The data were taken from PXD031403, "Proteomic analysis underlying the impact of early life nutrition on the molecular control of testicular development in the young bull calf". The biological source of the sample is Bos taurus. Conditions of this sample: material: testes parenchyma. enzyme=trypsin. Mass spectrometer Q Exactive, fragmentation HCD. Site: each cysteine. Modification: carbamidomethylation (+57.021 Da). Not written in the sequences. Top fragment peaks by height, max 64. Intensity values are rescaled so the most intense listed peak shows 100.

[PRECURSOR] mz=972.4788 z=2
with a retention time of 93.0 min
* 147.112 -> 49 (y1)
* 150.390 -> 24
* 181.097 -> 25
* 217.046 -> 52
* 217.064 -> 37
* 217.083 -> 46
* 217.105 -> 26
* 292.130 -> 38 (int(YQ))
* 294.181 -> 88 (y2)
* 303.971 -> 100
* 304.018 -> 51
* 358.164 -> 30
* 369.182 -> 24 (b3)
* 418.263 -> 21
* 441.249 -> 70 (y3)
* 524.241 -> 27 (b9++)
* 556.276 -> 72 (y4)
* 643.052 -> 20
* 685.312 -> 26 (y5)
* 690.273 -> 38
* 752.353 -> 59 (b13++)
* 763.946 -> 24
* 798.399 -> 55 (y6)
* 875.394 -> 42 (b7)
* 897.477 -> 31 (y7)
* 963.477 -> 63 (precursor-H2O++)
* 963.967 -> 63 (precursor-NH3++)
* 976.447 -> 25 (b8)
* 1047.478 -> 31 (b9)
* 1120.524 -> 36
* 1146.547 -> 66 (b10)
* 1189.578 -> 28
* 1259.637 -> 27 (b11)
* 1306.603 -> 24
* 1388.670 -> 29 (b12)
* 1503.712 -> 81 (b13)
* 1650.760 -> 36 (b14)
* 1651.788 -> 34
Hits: {"PRDQSYQTAVLEDFFK": 0.99}
Modifications: none; Share of listed intensity explained: 62%; Bond coverage: 10 of 15; Protein match: peptidylprolyl isomerase (FKBP7, F6RD06); Protein's organism: Bos taurus; Precursor neutral mass: 1942.943 Da